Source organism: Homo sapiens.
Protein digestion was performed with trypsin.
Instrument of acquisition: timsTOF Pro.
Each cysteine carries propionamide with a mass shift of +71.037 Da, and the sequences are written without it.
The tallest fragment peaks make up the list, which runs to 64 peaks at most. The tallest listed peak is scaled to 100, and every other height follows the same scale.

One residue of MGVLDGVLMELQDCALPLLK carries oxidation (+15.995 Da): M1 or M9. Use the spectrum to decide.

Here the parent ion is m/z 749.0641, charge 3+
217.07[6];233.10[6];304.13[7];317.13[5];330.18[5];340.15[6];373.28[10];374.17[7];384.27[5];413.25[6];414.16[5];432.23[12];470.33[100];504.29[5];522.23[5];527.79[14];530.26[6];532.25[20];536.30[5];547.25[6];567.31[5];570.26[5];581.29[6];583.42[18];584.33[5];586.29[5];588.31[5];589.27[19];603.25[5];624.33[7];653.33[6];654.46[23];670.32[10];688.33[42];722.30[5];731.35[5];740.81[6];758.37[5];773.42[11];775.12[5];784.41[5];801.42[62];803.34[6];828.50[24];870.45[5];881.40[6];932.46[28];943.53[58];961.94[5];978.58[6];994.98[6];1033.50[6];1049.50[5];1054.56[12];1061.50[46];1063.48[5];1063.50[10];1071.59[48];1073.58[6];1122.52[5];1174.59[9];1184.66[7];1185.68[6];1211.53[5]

The location is M1: M(+15.99)GVLDGVLMELQDCALPLLK. Putting the modification on M1 matches b5+ at 532.25, b7+ at 688.33 and b8+ at 801.42; putting it on M9 does not.

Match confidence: secure, 99%
Peaks accounted for: {"b3+": 304.13, "y3+": 373.28, "internal LME": 374.17, "y4+": 470.33, "y9-NH3++": 527.79, "b5+": 532.25, "y9++": 536.30, "y5+": 583.42, "y10-NH3++": 584.33, "b6+": 589.27, "b7-CH4SO+": 624.33, "y6+": 654.46, "b7-H2O+": 670.32, "b7+": 688.33, "a8+": 773.42, "b8+": 801.42, "y7+": 828.50, "b9+": 932.46, "y8+": 943.53, "y9-NH3+": 1054.56, "b10+": 1061.50, "y9+": 1071.59, "b11+": 1174.59, "y10+": 1184.66}